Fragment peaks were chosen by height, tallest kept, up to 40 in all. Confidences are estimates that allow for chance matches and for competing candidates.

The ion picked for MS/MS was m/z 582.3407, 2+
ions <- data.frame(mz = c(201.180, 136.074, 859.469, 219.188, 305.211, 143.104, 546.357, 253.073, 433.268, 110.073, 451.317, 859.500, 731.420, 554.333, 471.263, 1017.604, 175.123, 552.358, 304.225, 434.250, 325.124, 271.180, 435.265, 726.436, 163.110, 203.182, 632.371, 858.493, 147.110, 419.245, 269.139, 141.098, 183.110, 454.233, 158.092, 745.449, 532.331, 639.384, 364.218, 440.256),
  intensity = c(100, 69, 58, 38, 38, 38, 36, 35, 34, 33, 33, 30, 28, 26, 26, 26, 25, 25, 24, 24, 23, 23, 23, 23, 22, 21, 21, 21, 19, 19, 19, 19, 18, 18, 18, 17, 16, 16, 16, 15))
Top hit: [+304.2054]-QVVNMIR
Match probability: 0.85
Modifications: an iTRAQ 8-plex tag on the N-terminus | Share of listed intensity explained: 24% | Precursor neutral mass: 1162.667 Da | Stretches of unproven order: V3-N4, M5-R7
Fragment matches:
158.092,y1-NH3
271.180,y2-NH3
305.211,tag ion
419.245,y3
433.268,b1
532.331,b2
731.420,y6
745.449,b4
858.493,b5-H2O
859.469,b5-NH3

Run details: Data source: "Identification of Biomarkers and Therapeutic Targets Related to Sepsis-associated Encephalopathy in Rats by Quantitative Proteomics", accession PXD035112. Material from Rattus norvegicus was analysed. Sample conditions: strain: Sprague-Dawley; material: whole brain tissue; time: 24 h after surgery; mixed groups: cecal ligation and puncture sepsis and sham surgery. Protein digestion was performed with trypsin. Instrument of acquisition: TripleTOF 5600.